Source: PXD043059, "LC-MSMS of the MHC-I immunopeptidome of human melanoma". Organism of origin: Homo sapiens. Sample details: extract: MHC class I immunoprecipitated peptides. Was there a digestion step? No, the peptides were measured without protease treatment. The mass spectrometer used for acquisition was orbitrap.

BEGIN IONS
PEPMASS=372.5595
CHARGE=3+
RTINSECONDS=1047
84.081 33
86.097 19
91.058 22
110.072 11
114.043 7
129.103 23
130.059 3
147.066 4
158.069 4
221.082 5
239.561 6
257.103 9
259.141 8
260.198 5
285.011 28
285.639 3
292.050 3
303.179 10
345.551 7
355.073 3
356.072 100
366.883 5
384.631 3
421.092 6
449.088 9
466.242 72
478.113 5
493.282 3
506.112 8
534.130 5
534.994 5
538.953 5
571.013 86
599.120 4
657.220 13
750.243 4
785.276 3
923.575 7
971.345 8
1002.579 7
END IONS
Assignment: KM[Oxidation]TTHLKKL (60%)
Observed mass: 1114.657 Da
Peak labels:
- 260.198: y2
- 130.059: b2-NH3²⁺
- 366.883: parent-NH3³⁺
- 84.081: Imm-K-NH3
- 86.097: Imm-L/I
- 110.072: Imm-H